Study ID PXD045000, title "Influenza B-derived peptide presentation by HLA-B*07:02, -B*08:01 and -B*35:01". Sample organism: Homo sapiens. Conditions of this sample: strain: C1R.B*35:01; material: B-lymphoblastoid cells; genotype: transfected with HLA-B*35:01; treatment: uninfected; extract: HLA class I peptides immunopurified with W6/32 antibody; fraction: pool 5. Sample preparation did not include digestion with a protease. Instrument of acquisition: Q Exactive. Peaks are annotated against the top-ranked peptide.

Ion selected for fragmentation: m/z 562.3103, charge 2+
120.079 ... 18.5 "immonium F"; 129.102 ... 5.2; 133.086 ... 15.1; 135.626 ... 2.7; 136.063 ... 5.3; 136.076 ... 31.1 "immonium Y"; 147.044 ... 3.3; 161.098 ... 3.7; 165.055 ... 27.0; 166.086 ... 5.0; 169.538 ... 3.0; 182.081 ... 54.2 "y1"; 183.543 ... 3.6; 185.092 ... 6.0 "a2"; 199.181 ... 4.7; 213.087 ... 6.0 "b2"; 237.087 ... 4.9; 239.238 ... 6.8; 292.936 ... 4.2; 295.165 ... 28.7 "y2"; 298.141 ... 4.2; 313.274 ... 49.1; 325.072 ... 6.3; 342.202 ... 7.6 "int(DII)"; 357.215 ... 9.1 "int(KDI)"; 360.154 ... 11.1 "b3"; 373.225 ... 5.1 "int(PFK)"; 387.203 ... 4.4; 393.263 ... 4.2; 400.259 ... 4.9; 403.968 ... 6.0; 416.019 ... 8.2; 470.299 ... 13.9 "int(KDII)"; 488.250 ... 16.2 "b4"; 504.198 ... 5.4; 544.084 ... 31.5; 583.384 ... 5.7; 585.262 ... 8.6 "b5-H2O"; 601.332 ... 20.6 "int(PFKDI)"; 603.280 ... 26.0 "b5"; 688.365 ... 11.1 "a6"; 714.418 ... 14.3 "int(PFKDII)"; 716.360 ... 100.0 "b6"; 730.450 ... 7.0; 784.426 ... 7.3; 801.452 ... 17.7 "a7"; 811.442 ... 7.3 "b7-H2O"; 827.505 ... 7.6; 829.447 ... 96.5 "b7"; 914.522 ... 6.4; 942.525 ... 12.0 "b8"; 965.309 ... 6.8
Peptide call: DPFKDIILY (0.99)
Mods: none; Chemical formula: C55H82N10O15; Matched intensity: 67%; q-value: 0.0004; Protein match: eIF5-mimic protein 2 (BZW1, Q7L1Q6); Residues: 269-277; Protein's organism: Homo sapiens